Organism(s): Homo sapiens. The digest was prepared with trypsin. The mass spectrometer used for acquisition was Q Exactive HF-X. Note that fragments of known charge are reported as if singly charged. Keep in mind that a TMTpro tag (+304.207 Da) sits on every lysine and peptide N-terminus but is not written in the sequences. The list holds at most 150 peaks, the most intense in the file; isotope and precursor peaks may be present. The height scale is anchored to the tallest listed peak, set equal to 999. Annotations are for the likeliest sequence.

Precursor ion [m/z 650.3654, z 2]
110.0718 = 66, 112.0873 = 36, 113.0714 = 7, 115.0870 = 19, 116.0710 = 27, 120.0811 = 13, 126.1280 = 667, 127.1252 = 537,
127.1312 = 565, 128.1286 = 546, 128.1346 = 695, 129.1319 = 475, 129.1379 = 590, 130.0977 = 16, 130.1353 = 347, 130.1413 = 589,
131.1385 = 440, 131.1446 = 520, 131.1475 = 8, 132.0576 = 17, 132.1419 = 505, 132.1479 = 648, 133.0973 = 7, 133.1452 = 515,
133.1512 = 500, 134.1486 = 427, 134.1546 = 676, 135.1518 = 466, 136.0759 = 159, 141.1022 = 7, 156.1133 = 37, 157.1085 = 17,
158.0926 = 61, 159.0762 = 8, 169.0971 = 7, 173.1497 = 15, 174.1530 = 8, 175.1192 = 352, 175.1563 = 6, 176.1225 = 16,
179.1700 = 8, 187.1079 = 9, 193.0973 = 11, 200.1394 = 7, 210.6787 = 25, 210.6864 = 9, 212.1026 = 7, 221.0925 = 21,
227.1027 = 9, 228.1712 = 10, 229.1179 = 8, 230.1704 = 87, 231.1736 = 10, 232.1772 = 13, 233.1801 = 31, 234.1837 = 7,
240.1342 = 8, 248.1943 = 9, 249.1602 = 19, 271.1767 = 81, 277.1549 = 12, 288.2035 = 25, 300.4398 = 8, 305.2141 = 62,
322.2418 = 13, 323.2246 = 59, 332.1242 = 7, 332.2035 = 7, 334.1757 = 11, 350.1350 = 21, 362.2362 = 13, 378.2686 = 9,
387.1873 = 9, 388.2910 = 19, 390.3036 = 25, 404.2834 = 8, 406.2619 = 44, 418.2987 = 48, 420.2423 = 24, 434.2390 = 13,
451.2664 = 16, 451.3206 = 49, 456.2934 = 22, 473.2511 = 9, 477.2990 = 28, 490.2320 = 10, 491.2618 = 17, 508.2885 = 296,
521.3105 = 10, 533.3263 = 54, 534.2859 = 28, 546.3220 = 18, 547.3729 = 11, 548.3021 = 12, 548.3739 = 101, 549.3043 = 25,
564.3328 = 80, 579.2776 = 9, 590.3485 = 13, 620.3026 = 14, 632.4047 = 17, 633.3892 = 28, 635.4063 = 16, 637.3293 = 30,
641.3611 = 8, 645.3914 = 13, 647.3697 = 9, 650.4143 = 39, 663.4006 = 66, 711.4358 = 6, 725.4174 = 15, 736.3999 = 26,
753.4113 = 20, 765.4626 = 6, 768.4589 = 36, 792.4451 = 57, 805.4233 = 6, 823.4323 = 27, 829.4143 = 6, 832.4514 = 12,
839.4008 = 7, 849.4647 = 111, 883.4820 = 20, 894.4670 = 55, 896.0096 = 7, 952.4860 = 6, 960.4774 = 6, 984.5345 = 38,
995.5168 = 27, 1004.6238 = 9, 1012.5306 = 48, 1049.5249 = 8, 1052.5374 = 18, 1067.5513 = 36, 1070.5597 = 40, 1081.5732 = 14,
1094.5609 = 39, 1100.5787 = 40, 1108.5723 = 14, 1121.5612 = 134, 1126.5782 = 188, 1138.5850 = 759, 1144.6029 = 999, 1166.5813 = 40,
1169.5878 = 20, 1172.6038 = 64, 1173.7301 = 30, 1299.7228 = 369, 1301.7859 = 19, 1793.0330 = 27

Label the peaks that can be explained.
175.12 = y1, 288.20 = y2, 451.27 = y3, 508.29 = y4, 637.33 = y5, 736.40 = y6, 823.43 = y7, 894.47 = y8, 406.26 = b1, 477.30 = b2, 564.33 = b3, 663.40 = b4, 792.45 = b5, 849.46 = b6, 1012.53 = b7, 157.11 = y1-H2O, 158.09 = y1-NH3, 271.18 = y2-NH3, 434.24 = y3-NH3, 491.26 = y4-NH3, 620.30 = y5-NH3, 805.42 = y7-H2O, 546.32 = b3-H2O, 645.39 = b4-H2O, 378.27 = a1, 635.41 = a4, 984.53 = a7, 641.36 = prec-H2O^2, 1299.72 = prec, 332.12 = internal-EGY-H2O, 334.18 = internal-GYL, 350.14 = internal-EGY, 387.19 = internal-ASVE, 112.09 = imm(R-NH3), 136.08 = imm(Y), 305.21 = tag ion, 126.13 = reporter, 127.13 = reporter, 127.13 = reporter, 128.13 = reporter, 128.13 = reporter, 129.13 = reporter, 129.14 = reporter, 130.14 = reporter, 130.14 = reporter, 131.14 = reporter, 131.14 = reporter, 131.15 = reporter, 132.14 = reporter, 132.15 = reporter, 133.15 = reporter, 133.15 = reporter, 134.15 = reporter, 134.15 = reporter, 135.15 = reporter, 176.12 = y1 isotope

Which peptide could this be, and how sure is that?
TASVEGYLR - 0.99